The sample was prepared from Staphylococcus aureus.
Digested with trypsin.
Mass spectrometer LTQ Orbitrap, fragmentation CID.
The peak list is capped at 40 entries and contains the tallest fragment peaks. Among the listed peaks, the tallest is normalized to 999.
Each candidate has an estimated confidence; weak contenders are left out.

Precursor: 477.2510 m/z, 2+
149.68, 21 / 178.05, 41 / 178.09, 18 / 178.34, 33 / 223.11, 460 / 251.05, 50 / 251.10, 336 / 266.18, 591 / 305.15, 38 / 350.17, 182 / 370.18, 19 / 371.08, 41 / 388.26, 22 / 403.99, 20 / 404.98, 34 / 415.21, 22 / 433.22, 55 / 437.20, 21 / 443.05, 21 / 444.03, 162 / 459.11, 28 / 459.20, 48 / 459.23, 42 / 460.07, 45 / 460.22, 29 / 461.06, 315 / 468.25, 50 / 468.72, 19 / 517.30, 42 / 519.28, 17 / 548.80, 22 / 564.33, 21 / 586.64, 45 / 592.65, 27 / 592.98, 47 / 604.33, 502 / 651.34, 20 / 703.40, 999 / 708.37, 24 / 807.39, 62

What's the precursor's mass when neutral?
952.487 Da. Working: subtract the proton mass 1.00728 from the m/z, then multiply by 2.

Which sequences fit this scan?
SYVSEQIK (0.99)

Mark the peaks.
703.40  y6+
604.33  y5+
223.11  a2+
251.10  b2+
350.17  b3+
807.39  b7+
468.25  parent-H2O++
517.30  y4+
388.26  y3+
437.20  b4+

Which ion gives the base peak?
m/z 703.40 is labelled y6+, which refers to the last 6 residues (VSEQIK), charge 1+.